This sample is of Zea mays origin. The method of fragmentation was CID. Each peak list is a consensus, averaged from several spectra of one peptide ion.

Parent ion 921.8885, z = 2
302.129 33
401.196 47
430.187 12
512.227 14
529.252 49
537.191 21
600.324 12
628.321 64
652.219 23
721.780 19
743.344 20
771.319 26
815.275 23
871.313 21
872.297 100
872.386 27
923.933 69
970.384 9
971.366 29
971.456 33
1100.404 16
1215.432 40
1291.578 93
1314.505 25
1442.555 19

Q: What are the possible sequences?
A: SDVVQVDEVGYDN[+0.9840]C[+57.0215]DK
Probability correct: 0.99

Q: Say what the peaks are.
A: 302.13: b3, 401.20: b4, 512.23: b5-NH3, 529.25: b5, 537.19: y4, 600.32: a6, 628.32: b6, 652.22: y5, 721.78: y12(2+), 743.34: b7, 771.32: y13(2+), 815.28: y6, 872.30: y7, 872.39: b8, 971.37: y8, 971.46: b9, 1100.40: y9, 1215.43: y10, 1314.51: y11, 1442.56: y12

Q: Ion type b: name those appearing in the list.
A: b3, b4, b5, b6, b7, b8 and b9.

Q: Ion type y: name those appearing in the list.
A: y4, y5, y6, y7, y8, y9, y10, y11, y12 and y13.